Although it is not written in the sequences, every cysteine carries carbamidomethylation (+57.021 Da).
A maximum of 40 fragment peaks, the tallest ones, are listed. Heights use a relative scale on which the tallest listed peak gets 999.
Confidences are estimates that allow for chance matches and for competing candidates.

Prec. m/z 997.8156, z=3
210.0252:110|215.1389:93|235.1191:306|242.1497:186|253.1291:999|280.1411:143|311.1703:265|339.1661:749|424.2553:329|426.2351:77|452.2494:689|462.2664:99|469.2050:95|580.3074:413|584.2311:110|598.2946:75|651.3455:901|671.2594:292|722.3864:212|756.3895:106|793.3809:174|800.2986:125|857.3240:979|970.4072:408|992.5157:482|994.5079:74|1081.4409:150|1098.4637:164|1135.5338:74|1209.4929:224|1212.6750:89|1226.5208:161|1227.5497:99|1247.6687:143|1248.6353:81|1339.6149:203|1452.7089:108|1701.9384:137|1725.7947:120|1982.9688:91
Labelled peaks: 253.1291 (y2) | 469.2050 (y4) | 584.2311 (y5) | 671.2594 (y6) | 800.2986 (y7) | 857.3240 (y8) | 970.4072 (y9) | 1098.4637 (y10) | 1226.5208 (y11) | 1339.6149 (y12) | 1452.7089 (y13) | 1725.7947 (y16) | 235.1191 (y2-H2O) | 1081.4409 (y10-NH3) | 1209.4929 (y11-NH3) | 339.1661 (b3-H2O) | 452.2494 (b4-H2O) | 580.3074 (b5-H2O) | 651.3455 (b6-H2O) | 722.3864 (b7-H2O) | 992.5157 (b10-H2O) | 1248.6353 (b13-H2O) | 242.1497 (int. LQ)
Assignment: Q(+0.98)NLLQAAGNVGQASGELLQQIGESDTDPH (80%)
Precursor neutral mass: 2990.425 Da

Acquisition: The sample material stems from Homo sapiens. Sample conditions: material: lung tissue; clinical group: adjacent non-malignant lung tissue; method: nanoLC-MS/MS, Q Exactive Plus, data-dependent, label-free. Frag. method: HCD.